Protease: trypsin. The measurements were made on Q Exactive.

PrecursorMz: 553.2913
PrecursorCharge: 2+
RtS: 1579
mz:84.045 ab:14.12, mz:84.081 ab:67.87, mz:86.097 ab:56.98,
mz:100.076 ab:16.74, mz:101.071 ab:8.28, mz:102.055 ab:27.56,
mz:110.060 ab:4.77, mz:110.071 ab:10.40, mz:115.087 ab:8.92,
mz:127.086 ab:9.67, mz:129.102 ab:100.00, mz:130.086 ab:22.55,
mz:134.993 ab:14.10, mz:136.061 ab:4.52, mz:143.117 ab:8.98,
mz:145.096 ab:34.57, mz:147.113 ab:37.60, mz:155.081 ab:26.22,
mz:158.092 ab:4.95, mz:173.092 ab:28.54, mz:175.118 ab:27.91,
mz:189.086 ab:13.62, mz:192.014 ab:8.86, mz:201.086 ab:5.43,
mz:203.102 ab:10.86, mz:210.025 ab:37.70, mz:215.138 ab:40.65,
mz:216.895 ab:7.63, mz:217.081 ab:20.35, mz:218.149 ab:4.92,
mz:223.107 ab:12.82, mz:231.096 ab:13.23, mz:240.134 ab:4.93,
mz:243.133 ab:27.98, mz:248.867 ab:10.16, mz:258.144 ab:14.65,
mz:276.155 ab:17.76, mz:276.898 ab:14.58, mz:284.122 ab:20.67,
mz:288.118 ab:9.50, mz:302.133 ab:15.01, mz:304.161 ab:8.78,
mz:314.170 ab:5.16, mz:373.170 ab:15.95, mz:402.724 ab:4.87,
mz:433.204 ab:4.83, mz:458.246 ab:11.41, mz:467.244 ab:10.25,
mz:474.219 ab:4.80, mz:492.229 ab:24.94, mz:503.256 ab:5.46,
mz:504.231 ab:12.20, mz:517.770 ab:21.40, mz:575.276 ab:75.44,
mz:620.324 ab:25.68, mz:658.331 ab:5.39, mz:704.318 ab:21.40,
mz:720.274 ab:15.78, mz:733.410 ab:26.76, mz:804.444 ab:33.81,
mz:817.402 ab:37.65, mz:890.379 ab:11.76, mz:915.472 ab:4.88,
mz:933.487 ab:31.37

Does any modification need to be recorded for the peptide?
No, nothing to report.

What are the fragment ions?
84.045  imm(E-H2O)
84.081  imm(K-NH3)
86.097  imm(L/I)
102.055  imm(E)
129.102  y(1)-H2O
130.086  y(1)-NH3
145.096  a(2)
147.113  y(1)
155.081  b(2)-H2O
173.092  b(2)
258.144  y(2)-H2O
276.155  y(2)
284.122  b(3)-H2O
302.133  b(3)
314.170  int. EAL
373.170  b(4)
402.724  y(7)²⁺
458.246  y(8)-H2O²⁺
467.244  y(8)²⁺
474.219  y(4)-H2O
492.229  y(4)
517.770  y(9)²⁺
620.324  y(5)
733.410  y(6)
804.444  y(7)
915.472  y(8)-H2O
933.487  y(8)

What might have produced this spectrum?
#1 ATEALKSEEK, probability 0.99

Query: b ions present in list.
b2, b3 and b4.

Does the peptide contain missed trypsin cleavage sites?
No cut occurred after K6, so the count is 1.